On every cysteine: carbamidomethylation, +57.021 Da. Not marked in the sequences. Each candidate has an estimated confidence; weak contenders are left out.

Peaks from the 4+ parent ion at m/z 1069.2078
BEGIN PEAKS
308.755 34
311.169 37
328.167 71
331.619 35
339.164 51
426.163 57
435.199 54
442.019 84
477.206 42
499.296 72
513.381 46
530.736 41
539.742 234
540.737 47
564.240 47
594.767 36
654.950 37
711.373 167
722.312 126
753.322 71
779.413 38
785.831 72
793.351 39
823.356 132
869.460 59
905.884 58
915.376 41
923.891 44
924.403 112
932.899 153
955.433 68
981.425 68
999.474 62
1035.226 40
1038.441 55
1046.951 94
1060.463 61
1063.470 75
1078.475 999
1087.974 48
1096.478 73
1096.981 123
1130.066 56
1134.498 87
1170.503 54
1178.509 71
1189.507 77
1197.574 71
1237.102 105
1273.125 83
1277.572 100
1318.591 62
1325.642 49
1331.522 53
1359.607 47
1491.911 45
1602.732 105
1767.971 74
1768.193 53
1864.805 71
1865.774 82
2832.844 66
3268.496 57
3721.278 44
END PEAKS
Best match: QGALSCSGGTKPSSPSCM[+15.9949]APM[+15.9949]VYFDCSTAQPGTTGTECQK (confidence 55%)
Peak identities: y3 +CQK 435.199, y4 +E 564.240, y6 +GT 722.312, y7 +T 823.356, y8 +T 924.403, y9 +G 981.425, y10 +P 1078.475, y10++ 539.742, y12 +AQ 1277.572, b14 1318.591, y10-H2O 1060.463, y10-H2O++ 530.736, y11-NH3 1189.507, y11-H2O++ 594.767, int. YFD 426.163

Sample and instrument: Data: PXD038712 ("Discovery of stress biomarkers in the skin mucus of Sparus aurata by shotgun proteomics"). The sample under study is from Sparus aurata. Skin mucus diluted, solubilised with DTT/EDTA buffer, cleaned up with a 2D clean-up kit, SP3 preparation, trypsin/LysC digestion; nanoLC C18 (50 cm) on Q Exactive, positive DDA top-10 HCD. The sample: material: skin mucus; treatment: repeated net-handling. enzyme=trypsin. Instrument | Q Exactive.